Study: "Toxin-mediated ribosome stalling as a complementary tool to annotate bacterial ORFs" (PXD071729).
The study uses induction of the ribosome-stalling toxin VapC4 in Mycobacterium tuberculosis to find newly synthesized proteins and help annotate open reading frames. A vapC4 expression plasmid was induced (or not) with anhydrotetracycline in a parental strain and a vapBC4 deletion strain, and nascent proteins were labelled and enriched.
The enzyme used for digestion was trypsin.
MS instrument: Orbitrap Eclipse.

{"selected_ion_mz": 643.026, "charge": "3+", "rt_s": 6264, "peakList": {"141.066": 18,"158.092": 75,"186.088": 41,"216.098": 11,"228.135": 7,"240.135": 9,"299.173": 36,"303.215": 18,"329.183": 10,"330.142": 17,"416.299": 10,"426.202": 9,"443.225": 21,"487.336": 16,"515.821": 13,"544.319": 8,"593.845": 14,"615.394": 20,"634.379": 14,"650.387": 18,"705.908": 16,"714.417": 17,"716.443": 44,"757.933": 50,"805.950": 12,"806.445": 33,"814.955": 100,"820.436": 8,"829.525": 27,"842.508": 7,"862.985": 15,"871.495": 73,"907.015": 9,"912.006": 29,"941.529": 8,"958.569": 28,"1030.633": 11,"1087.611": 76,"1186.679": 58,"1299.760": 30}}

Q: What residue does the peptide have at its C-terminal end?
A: Lysine (K)

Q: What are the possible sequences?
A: NALNSQLVEELTQAIRK (confidence 0.99)

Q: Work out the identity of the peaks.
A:
mz,ion
158.092,a2
186.088,b2
216.098,SQ internal
228.135,LN internal
299.173,b3
303.215,y2
329.183,SQL internal
330.142,NSQ internal
416.299,y3
443.225,LNSQ internal
487.336,y4
593.845,y10^2
615.394,y5
650.387,y11^2
705.908,y12-NH3^2
714.417,y12^2
716.443,y6
757.933,y13^2
805.950,y14-H2O^2
806.445,y14-NH3^2
814.955,y14^2
829.525,y7
862.985,y15-NH3^2
871.495,y15^2
907.015,y16^2
958.569,y8
1087.611,y9
1186.679,y10
1299.760,y11

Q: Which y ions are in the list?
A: y2, y3, y4, y5, y6, y7, y8, y9, y10, y11, y12, y13, y14, y15 and y16.

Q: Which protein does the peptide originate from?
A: Probable enoyl-CoA hydratase EchA6 (echA6, P9WNP1), residues 22 to 38.

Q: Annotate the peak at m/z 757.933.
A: The m/z 757.933 peak is y13^2, meaning the last 13 residues (SQLVEELTQAIRK), charge 2+.

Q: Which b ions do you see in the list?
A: b2 and b3.